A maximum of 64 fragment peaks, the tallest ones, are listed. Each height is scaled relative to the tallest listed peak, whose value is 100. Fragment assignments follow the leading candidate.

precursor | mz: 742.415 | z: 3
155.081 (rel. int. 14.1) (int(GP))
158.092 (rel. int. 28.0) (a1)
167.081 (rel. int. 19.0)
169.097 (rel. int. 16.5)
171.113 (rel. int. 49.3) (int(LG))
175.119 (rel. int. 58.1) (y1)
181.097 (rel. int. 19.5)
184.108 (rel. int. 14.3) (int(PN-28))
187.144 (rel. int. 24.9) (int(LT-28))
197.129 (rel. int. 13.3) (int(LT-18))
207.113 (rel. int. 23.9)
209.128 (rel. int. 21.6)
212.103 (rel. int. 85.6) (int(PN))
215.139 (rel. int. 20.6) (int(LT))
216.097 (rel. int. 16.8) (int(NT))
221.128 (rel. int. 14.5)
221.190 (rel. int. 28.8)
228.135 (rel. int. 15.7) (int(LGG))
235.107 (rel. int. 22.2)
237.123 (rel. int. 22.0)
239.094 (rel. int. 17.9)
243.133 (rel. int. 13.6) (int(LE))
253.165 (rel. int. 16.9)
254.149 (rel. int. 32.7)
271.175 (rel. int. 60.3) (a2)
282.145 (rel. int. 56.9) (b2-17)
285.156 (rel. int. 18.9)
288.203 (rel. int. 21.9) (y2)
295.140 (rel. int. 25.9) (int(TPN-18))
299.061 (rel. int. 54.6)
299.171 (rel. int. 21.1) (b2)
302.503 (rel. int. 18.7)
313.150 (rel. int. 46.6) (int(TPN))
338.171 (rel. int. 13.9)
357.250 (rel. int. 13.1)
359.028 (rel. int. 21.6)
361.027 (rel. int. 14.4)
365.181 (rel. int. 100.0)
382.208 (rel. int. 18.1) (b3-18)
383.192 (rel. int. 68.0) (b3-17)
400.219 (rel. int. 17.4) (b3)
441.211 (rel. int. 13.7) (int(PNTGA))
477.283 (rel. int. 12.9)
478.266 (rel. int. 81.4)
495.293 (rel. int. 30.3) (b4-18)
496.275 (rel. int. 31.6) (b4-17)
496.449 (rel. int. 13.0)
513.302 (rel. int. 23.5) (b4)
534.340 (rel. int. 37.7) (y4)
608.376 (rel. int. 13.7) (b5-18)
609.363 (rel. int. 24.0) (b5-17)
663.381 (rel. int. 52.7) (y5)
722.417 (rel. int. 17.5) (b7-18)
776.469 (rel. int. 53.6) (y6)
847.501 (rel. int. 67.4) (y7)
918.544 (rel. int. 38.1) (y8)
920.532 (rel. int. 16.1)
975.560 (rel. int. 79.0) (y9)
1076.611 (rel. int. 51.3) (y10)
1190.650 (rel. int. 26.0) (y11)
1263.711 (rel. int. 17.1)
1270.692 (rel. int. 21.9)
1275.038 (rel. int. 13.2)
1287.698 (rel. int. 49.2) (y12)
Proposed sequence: [Carbamidomethyl]-QLTLLGGPTPNTGAALEFVLR
Reliability: 55%

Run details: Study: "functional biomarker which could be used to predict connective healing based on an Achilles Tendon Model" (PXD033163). This sample is of Homo sapiens origin. The proteins were cleaved with trypsin. MS2 fragmentation method: HCD.